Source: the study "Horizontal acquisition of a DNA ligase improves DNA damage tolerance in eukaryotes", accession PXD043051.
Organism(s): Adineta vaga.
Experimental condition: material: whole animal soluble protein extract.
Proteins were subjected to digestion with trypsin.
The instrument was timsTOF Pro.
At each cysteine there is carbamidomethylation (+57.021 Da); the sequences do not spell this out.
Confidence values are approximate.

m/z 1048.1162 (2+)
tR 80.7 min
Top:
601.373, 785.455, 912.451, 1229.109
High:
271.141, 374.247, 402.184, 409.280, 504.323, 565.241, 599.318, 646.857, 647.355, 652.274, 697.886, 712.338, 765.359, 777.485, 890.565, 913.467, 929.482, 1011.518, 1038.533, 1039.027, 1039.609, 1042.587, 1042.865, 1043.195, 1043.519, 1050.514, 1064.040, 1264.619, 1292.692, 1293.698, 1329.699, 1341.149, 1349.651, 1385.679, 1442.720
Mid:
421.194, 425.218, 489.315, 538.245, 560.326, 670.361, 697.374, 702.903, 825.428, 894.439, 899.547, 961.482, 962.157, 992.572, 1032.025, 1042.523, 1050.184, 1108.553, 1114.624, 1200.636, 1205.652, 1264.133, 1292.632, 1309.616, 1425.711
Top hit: LPGTPVIVLYPNTGVSIVQK (confidence 0.60)
Matched peaks: b8 (777.485); b9 (890.565); p-NH3^2 (1039.609); y10 (1042.587); y11 (1205.652)
Likely co-fragmented peptide: FLLANGANQSLATEDGFTPLAVSLQQGHDK [z=3] - y6 (712.338); y8 (912.451); b9 (929.482); y9 (1011.518); b12 (1200.636); y12 (1292.692)